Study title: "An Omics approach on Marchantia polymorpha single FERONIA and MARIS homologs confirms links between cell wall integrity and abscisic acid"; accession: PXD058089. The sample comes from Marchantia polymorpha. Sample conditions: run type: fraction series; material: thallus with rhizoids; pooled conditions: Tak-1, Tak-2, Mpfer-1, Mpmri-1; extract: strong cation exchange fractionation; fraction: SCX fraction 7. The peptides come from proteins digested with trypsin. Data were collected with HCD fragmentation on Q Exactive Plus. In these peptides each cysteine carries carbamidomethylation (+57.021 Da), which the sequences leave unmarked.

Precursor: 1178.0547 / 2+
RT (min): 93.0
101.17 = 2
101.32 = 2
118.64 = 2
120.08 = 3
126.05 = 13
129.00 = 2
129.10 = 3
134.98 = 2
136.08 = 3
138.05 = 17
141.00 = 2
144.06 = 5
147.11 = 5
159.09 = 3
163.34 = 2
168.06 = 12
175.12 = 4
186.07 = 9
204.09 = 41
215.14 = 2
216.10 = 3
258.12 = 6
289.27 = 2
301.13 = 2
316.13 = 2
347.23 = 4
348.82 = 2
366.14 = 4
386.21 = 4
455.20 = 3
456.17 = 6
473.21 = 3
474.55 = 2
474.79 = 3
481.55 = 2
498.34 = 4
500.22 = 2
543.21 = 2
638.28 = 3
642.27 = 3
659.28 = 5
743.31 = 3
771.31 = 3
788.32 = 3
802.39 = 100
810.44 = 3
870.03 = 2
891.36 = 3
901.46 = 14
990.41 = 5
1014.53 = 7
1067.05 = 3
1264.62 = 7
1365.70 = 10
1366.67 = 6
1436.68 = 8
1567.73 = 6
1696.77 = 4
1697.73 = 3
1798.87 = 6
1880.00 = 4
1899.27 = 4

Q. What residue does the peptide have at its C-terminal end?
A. Lysine, symbol K.

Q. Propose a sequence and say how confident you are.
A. AWTNWEMATSYLVPNEDSLK (confidence 0.99)

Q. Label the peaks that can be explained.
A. y1-H2O (129.10), imm. Y (136.08), y1 (147.11), imm. W (159.09), int. TN (216.10), b2 (258.12), int. NW (301.13), y3 (347.23), b4-H2O (455.20), int. PNED (456.17), b4 (473.21), b5-NH3 (642.27), b5 (659.28), b6-NH3 (771.31), b6 (788.32), y7 (802.39), y8 (901.46), b8 (990.41), y9 (1014.53), y11 (1264.62), y12 (1365.70), y14 (1567.73), y15 (1696.77)